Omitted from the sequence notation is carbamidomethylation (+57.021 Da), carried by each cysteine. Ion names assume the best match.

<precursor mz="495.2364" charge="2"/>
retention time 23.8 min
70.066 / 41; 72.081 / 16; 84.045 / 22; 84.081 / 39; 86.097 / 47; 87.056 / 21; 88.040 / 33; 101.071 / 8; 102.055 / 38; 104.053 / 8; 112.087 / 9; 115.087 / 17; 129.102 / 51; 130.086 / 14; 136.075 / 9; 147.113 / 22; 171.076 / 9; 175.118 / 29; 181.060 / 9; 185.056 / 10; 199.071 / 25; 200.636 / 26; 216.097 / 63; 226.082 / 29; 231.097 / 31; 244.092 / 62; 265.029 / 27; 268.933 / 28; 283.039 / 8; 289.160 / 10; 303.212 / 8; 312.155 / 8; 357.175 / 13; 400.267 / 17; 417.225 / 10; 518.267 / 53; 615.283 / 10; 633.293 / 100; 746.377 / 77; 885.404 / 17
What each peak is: immonium E-H2O at 84.05; immonium L/I at 86.10; a1 at 87.06; immonium D at 88.04; immonium Q at 101.07; immonium E at 102.06; immonium R-NH3 at 112.09; y1 at 175.12; a2 at 216.10; b2-H2O at 226.08; b2 at 244.09; y2 at 289.16; b3 at 357.18; y4 at 518.27; y5-H2O at 615.28; y5 at 633.29; y6 at 746.38
Top hit: NEIDTQNR [99%]
Modifications: none
Molecular formula: C38H64N14O17
Precursor mass error: +0.9 ppm
Share of listed intensity explained: 58%
Cleavages seen: 5 of 7
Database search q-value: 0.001
Precursor neutral mass: 988.458 Da
Specificity: one end was not made by the enzyme
Order taken from the database: N1-E2, T5-Q6

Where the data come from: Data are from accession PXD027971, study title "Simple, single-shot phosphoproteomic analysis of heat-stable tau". The study covers Macaca mulatta and Rattus norvegicus. Experimental condition: material: dorsolateral prefrontal cortex; time: 15.5 years of age; age group: young; extract: heat-stable fraction, total lysate (unenriched). The digestion used trypsin. The measurements were made on Q Exactive.